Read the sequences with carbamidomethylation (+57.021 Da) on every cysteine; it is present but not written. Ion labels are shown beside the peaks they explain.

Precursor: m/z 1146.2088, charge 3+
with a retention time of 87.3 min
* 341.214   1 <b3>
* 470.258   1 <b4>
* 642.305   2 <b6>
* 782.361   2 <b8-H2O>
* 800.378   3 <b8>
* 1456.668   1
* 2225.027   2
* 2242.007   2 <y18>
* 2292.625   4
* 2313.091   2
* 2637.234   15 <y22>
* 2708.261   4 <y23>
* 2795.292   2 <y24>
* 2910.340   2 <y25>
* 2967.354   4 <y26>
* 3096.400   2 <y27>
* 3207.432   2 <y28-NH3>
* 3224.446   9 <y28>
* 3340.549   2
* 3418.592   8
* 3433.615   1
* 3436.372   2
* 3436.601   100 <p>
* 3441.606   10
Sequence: VLQEGDSAPNIADLSTEENHTLYIFGWM[Oxidation]NR
Confidence: strong, 90%
Formula: C150H226N40O51S | Precursor error: +0.1 ppm | Explained intensity: 83% | Bond coverage: 8 of 29 | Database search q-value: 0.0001 | Protein: Protein LEG1 homolog (leg1, Q5QT17) | Residues: 274-303

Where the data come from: Protease: trypsin. The experiment used timsTOF Pro as its mass spectrometer.